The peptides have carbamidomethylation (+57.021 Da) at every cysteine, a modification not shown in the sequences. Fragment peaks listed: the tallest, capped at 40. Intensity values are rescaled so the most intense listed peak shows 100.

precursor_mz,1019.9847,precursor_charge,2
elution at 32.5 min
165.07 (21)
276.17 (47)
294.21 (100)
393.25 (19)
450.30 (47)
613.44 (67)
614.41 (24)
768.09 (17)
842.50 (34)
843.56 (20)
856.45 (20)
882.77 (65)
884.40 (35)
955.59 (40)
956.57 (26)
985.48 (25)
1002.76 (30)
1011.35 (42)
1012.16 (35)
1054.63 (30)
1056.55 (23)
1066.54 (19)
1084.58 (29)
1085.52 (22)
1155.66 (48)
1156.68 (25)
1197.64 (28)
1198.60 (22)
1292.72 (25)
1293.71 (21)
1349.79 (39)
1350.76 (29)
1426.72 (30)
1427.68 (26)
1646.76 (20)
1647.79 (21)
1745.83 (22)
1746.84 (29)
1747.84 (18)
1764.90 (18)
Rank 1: FQGGDNAGHTVINDYGVFK
Confidence in the match: confident
Modified residues: none; Matched intensity: 90%; Bonds covered: 12 of 18; Observed mass: 2037.955 Da
Fragment matches: 294.21 (y2+), 613.44 (y5+), 882.77 (y17++), 1155.66 (y10+), 276.17 (b2+), 450.30 (y4+), 1011.35 (prec-H2O++), 955.59 (y8+), 1349.79 (y12+), 884.40 (b9+), 842.50 (y7+), 1426.72 (b14+), 1054.63 (y9+), 1084.58 (b11+), 1746.84 (y17-NH3+), 1350.76 (y12+ isotope), 1197.64 (b12+), 1427.68 (b14+ isotope), 956.57 (y8+ isotope), 1156.68 (y10+ isotope), 1292.72 (y11+), 985.48 (b10+), 614.41 (y5+ isotope), 1056.55 (a11+), 1085.52 (b11+ isotope), 1198.60 (b12+ isotope), 1745.83 (b17+), 1647.79 (b16+ isotope), 856.45 (a9+), 1646.76 (b16+), 843.56 (y7+ isotope), 393.25 (y3+), 1066.54 (b11-H2O+), 1747.84 (y17-NH3+ isotope), 768.09 (y14++)

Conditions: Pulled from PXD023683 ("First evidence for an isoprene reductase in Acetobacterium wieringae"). Recorded for this sample: organism: enrichment culture (Acetobacterium wieringae and Comamonas sp.); material: cells; medium: H2/bicarbonate minimal medium; treatment: isoprene; time: 10 days. Enzymatic digestion was performed using trypsin. Instrument: Orbitrap Fusion Lumos (fragmentation by HCD). Fragment m/z values are accurate only to about 0.5.